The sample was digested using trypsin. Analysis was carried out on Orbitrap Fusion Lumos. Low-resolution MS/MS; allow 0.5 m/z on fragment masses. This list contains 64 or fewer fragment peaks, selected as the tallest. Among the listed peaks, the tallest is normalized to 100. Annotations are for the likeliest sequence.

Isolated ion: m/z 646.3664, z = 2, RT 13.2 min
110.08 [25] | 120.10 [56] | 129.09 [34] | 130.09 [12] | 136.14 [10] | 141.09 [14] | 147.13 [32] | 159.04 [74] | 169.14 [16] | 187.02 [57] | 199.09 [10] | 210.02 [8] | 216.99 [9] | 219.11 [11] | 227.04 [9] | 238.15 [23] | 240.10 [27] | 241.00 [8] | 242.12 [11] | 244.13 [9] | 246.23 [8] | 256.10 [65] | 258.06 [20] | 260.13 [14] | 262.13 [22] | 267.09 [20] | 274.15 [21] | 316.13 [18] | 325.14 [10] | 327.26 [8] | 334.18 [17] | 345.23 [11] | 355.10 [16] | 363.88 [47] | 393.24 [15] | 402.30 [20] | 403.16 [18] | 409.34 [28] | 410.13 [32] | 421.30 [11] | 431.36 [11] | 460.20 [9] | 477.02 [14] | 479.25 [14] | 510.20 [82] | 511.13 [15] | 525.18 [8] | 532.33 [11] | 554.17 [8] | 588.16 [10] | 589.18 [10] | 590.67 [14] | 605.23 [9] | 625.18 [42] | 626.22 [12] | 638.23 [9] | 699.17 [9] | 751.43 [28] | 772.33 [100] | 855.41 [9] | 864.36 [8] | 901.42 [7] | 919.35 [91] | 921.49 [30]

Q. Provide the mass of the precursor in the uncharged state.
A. Result 1290.718 Da; calc: (m/z − 1.00728) × 2.

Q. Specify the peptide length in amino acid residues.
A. Residue count: 11.

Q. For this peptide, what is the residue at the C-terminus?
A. Lysine (K)

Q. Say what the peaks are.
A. 147.13 (y1 +K), 260.13 (y2 +L), 510.20 (y4 +SY), 638.23 (y5 +Q), 751.43 (y6 +L), 864.36 (y7 +L), 921.49 (y8 +G), 258.06 (b2 +EQ), 129.09 (y1-H2O), 242.12 (y2-H2O), 240.10 (b2-H2O), 410.13 (b4-H2O), 136.14 (imm. Y), 511.13 (y4 isotope)

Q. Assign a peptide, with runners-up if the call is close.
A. EQLGLLQSYLK [secure]

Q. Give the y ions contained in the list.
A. y1, y2, y4, y5, y6, y7 and y8.

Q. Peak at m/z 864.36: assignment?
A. At m/z 864.36 the ion is y7, which denotes the last 7 residues (LLQSYLK), charge 1+.

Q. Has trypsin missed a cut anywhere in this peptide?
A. There are none.

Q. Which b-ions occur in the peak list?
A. b2.